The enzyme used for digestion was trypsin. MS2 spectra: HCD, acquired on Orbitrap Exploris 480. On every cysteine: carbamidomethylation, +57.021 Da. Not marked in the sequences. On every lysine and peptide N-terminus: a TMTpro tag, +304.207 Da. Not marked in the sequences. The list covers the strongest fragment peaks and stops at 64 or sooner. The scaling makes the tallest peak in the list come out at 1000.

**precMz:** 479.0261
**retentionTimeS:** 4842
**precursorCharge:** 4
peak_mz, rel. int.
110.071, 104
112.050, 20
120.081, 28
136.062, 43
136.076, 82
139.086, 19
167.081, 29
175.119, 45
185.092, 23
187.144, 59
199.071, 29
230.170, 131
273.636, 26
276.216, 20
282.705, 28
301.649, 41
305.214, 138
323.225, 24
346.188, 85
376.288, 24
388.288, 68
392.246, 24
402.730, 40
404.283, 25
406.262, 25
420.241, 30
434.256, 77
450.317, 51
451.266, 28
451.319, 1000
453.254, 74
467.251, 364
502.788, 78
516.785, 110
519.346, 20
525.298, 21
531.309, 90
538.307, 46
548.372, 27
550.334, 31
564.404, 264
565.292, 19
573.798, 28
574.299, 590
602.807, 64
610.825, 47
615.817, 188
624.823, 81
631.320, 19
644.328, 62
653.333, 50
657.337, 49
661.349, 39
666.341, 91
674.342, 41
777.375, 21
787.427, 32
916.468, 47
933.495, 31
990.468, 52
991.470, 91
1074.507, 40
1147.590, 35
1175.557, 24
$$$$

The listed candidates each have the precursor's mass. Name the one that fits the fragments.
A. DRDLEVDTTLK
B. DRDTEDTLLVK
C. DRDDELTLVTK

A, peptide DRDLEVDTTLK. Matched b and y ions: 12 for A, 3 for B and 3 for C.

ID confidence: very high
Matched peaks:
ion	m/z
y2^2+	282.705
cleaved tag	305.214
b3^2+	346.188
a1	392.246
b4^2+	402.730
b1	420.241
y1	451.319
b5^2+	467.251
b6^2+	516.785
y2	564.404
b7-H2O^2+	565.292
b7^2+	574.299
b8-H2O^2+	615.817
b8^2+	624.823
b9-H2O^2+	666.341
b3-NH3	674.342
b4-NH3	787.427
b5-NH3	916.468
b5	933.495
b7	1147.590